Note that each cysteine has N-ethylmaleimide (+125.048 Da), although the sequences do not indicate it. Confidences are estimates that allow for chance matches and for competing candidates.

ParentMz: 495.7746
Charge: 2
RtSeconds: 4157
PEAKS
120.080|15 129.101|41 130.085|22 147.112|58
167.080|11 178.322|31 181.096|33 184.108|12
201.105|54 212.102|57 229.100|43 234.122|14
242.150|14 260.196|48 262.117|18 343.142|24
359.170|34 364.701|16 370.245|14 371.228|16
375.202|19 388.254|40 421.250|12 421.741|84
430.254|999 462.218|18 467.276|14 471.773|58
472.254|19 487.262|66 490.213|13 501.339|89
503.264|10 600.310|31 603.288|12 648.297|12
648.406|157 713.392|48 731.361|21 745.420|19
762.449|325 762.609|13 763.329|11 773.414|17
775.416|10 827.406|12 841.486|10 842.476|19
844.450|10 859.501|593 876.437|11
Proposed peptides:
#1 MPNFLQLK [0.99]
Modified residues: none
Molecular formula: C46H75N11O11S
Theoretical neutral mass: 989.5368 Da
Measured neutral mass: 989.535 Da
Stretches of unproven order: none
Peak assignments: 120.080 immonium F; 129.101 y1-H2O; 130.085 y1-NH3; 147.112 y1; 184.108 int(PN-CO); 201.105 a2; 212.102 int(PN); 229.100 b2; 234.122 int(NF-CO); 242.150 int(LQ); 260.196 y2; 262.117 int(NF); 343.142 b3; 359.170 int(PNF); 370.245 y3-H2O; 371.228 y3-NH3; 375.202 int(NFL); 388.254 y3; 421.741 y7-NH3 2+; 430.254 y7 2+; 462.218 a4; 472.254 int(PNFL); 487.262 p-NH3 2+; 490.213 b4; 501.339 y4; 503.264 int(NFLQ); 600.310 int(PNFLQ); 603.288 b5; 648.406 y5; 713.392 int(PNFLQL); 745.420 y6-NH3; 762.449 y6; 827.406 b7-NH3; 842.476 y7-NH3; 859.501 y7

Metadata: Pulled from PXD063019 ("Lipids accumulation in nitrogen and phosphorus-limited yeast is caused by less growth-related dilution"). The study's record names Yarrowia lipolytica and Rhodotorula toruloides. Recorded for this sample: strain: IFO0880; material: cells; method: label-free data-dependent acquisition, Orbitrap Fusion Lumos. Digestion: trypsin. Fragmented by HCD.